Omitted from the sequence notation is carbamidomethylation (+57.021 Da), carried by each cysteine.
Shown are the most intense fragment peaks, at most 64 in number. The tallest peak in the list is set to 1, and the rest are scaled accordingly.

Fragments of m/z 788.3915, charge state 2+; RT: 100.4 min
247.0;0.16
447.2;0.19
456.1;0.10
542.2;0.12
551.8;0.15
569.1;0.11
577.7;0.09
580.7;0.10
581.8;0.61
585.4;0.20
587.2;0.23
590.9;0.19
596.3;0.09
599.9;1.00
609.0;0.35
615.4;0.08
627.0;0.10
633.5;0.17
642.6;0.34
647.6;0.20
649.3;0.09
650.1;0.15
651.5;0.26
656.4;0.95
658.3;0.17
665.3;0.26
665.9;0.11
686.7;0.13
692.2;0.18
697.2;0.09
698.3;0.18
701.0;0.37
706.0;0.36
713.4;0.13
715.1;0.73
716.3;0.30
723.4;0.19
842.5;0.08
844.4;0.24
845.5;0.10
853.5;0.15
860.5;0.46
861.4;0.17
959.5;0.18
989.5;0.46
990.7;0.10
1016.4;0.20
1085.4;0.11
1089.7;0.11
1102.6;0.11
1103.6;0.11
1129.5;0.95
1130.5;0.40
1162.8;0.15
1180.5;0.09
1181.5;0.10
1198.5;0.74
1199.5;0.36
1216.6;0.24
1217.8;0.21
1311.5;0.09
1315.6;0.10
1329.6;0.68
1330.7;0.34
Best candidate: SAADELEKDGISLVE, 0.99
Modified residues: none
Chemical formula: C66H110N16O28
Theoretical neutral mass: 1574.7675 Da
Error: +0.6 ppm
Explained intensity: 49%
Backbone bonds with an ion: 10 of 14
Protein: Putative protein disulfide-isomerase C1F5.02 (SPAC1F5.02, Q10057)
Position in protein: 63-77
Taxon: Schizosaccharomyces pombe
Neutral mass: 1574.768 Da
Order taken from the database: S1-E5
Fragment annotation:
y2 247.0
y4 447.2
y8 860.5
y9 989.5
y10 1102.6
y10 2+ 551.8
b6 587.2
b8 844.4
b9 959.5
b10 1016.4
b11 1129.5
b12 1216.6
b12 2+ 609.0
b13 1329.6
b14 2+ 715.1
b5-H2O 456.1
b6-H2O 569.1
b7-H2O 698.3
b12-H2O 1198.5
b13-H2O 1311.5
b8 iso1 845.5
y8 iso1 861.4
y9 iso1 990.7
b11 iso1 1130.5
b12-H2O iso1 1199.5
b13 iso1 1330.7

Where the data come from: The sample was prepared from Schizosaccharomyces pombe OY26. Recorded for this sample: strain: oy26; material: whole cell lysate; extract: in-gel digest with GluC. The protein sample was treated with Glu-C for digestion. Fragmentation: CID; instrument: LTQ Orbitrap Elite. Fragment tolerance: 0.5 m/z.